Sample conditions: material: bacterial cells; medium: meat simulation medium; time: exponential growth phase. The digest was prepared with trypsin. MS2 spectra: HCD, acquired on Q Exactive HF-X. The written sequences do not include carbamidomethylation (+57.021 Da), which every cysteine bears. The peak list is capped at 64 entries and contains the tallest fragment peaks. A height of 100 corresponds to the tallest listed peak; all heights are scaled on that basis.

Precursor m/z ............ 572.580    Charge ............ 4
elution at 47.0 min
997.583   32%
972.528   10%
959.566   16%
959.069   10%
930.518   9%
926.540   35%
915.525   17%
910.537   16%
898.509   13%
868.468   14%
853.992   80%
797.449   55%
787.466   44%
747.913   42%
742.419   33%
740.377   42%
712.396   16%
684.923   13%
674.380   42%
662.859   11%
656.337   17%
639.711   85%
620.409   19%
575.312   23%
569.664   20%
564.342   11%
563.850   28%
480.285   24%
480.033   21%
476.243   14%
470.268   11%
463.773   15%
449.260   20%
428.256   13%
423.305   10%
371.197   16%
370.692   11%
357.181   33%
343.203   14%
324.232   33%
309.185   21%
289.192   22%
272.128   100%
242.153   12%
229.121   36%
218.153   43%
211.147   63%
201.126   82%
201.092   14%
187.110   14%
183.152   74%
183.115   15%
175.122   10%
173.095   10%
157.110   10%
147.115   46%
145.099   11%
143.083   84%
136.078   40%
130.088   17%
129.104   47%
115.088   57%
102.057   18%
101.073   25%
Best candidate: AAEVPIIVAVNKVDKPGANPER (secure, 99%)
Calculated monoisotopic mass: 2286.2696 Da; Bond coverage: 12 of 21; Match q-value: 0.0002; Source protein: Translation initiation factor IF-2 (infB, A0AAW9JZQ6); Location: 425-446; Organism: Carnobacterium maltaromaticum
Fragment assignments: 175.122 y1, 740.377 y7, 370.692 y7^2+, 868.468 y8, 662.859 y12^2+, 712.396 y13^2+, 747.913 y14^2+, 797.449 y15^2+, 853.992 y16^2+, 569.664 y16^3+, 910.537 y17^2+, 959.069 y18^2+, 639.711 y18^3+, 143.083 b2, 272.128 b3, 371.197 b4, 157.110 y1-H2O, 115.088 a2, 343.203 a4, 324.232 int PII, 423.305 int VPII, 102.057 imm E, 959.566 y18^2+ isotope